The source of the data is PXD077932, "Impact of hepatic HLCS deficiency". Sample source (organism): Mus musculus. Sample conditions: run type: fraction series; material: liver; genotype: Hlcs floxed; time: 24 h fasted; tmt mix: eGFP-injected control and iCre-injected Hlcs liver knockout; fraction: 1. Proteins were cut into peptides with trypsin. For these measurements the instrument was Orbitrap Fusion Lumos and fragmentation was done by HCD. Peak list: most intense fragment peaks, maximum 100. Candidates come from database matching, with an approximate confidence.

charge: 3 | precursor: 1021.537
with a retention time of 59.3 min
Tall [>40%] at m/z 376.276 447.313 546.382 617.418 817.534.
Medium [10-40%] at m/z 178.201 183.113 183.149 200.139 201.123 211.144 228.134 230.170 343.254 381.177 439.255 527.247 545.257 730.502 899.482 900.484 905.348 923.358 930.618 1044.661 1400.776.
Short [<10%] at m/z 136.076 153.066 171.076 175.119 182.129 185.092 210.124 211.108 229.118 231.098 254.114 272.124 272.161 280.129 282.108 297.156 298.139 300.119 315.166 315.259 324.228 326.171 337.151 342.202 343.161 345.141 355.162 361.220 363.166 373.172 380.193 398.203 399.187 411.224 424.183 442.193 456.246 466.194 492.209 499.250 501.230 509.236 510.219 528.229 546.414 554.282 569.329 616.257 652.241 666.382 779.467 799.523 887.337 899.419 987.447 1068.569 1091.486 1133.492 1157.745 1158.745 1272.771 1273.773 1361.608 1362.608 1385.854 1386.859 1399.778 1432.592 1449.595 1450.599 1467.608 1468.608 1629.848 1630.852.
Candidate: QVSTEPSSTSSSSSDPILDLNISLAVAK(tmt) - 0.99
Modified residues: a TMT 6/10/11-plex tag on K28; Calculated monoisotopic mass: 3061.5870 Da; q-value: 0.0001; Organism: Mus musculus; Measured neutral mass: 3061.589 Da
Fragment ions:
internal IS-H2O 183.113
internal PI-CO 183.149
internal PS 185.092
a2 200.139
internal IS 201.123
b2-H2O 210.124
b2-NH3 211.108
internal PI 211.144
b2 228.134
internal LD 229.118
intact tag 230.170
internal TE 231.098
internal PSS-H2O 254.114
internal PSS 272.124
internal SLA 272.161
internal SDP-H2O 282.108
b3-H2O 297.156
b3-NH3 298.139
internal SDP 300.119
b3 315.166
internal PIL 324.228
internal DPI 326.171
internal ILD 342.202
internal DLN 343.161
internal PSST 373.172
y1 376.276
b4-H2O 398.203
b4-NH3 399.187
internal DPIL 439.255
y2 447.313
internal LDLN 456.246
b5-H2O 527.247
b5-NH3 528.229
b5 545.257
y3 546.382
y4 617.418
internal PILDLN 666.382
y5 730.502
y6-H2O 799.523
y6 817.534
b9-H2O 899.419
y7 930.618
y8 1044.661
b11 1091.486
y9 1157.745
y9 13C 1158.745
y10 1272.771
y10 13C 1273.773
y11 1385.854
y11 13C 1386.859
b15-H2O 1449.595
b15-H2O 13C 1450.599
b15 1467.608
b15 13C 1468.608